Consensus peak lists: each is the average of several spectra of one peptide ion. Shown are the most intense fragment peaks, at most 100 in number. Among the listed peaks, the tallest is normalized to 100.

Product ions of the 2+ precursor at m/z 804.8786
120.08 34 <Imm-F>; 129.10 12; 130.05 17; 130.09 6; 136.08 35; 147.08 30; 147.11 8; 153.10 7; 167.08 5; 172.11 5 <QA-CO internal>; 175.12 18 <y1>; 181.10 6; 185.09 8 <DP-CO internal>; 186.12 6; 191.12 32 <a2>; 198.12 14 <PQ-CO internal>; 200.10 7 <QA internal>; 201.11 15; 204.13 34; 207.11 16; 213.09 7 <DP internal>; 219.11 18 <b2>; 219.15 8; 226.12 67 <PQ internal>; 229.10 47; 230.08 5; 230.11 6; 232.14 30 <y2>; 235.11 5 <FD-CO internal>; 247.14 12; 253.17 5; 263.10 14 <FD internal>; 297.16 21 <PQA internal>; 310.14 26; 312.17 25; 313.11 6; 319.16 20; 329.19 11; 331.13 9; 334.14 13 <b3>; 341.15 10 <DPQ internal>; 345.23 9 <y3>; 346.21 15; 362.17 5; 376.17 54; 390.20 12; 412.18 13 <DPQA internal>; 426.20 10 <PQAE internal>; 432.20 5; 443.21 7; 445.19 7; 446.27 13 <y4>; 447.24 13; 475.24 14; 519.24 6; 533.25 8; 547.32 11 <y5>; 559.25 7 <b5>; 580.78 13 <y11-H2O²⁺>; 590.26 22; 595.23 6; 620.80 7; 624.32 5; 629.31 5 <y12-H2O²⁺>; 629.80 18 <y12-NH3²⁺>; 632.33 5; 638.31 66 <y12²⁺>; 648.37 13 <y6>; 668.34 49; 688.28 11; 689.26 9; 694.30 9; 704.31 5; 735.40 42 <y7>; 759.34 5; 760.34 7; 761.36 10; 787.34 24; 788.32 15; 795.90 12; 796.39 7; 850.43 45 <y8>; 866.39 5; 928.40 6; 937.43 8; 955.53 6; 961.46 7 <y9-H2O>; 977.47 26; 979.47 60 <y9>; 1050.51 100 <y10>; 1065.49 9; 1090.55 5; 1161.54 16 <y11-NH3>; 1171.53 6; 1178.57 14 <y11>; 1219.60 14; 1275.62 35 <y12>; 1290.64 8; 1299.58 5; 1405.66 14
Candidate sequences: {"AFDPQAEDSTTTIGR": "confident"}
Explained intensity: 49%
Backbone bonds with an ion: 13 of 14
Order not shown by the fragments: A1-F2

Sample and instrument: Sample organism: Escherichia coli. The peptide ions were fragmented by HCD.